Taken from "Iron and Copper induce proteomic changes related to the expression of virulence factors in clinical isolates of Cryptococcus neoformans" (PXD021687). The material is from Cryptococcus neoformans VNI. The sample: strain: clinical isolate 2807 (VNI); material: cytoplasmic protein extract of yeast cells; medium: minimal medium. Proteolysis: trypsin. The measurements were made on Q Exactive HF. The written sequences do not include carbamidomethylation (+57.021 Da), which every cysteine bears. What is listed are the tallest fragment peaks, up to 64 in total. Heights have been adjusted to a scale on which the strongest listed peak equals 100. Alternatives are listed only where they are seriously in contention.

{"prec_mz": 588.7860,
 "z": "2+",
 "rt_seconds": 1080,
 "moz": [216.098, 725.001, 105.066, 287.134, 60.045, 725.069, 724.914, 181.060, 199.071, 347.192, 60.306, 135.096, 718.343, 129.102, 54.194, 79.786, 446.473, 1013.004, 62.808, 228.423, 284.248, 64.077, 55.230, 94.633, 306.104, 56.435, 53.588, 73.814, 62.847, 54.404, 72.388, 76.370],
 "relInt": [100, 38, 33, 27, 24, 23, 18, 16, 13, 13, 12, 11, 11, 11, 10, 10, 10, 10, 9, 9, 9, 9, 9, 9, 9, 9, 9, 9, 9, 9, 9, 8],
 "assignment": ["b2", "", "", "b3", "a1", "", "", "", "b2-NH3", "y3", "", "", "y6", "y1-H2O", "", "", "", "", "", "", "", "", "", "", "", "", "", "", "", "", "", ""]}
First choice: SQATASFHAEK
Assignment confidence: probable
Formula: C50H77N15O18 | Precursor error: +0.3 ppm | Bonds covered: 4 of 10 | Protein match: DNA-binding protein (CNAG_04530, J9VX98) | Residues: 92-102 | Organism: Cryptococcus neoformans | Measured neutral mass: 1175.557 Da | Residues the ladder does not order: S1-Q2, T4-A5, S6-H8, A9-K11